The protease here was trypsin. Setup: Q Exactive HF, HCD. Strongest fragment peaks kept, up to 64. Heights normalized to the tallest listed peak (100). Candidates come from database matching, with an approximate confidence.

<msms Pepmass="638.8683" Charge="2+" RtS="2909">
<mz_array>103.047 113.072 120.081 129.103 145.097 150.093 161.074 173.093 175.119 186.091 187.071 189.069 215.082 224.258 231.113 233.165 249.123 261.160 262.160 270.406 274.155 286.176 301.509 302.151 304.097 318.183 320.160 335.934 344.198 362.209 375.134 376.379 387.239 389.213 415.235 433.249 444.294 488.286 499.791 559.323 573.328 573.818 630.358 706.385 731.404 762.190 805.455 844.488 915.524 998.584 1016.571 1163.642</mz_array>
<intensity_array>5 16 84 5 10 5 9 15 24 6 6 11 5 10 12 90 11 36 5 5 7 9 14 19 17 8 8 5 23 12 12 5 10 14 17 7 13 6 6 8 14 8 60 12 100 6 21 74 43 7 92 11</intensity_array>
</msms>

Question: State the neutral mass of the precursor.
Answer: The calculation (m/z − 1.00728) × 2 returns 1275.722 Da.

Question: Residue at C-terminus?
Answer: Arginine, written R.

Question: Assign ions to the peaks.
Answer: 175.12 y1 | 444.29 y4 | 573.33 y5 | 630.36 y6 | 731.40 y7 | 844.49 y8 | 915.52 y9 | 1016.57 y10 | 1163.64 y11 | 261.16 b2 | 362.21 b3 | 433.25 b4 | 499.79 y10-H2O++ | 573.82 y11-NH3++ | 344.20 b3-H2O | 415.24 b4-H2O | 233.17 a2 | 145.10 TA-CO internal | 173.09 TA internal | 187.07 GE internal | 231.11 FT-H2O internal | 249.12 FT internal | 286.18 TAL internal | 302.15 FTA-H2O internal | 320.16 FTA internal | 120.08 imm F

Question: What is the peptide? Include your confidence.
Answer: IFTALTGEVAVR
Match confidence: 0.99
Alternatives: none
Apparently also in the isolation window: GMDAVVFAVGNAK (2+, m/z 639.83): 189.07 b2 | 304.10 b3 | 375.13 b4 | 389.21 y4 | 488.29 y5 | 559.32 y6 | 706.39 y7 | 805.46 y8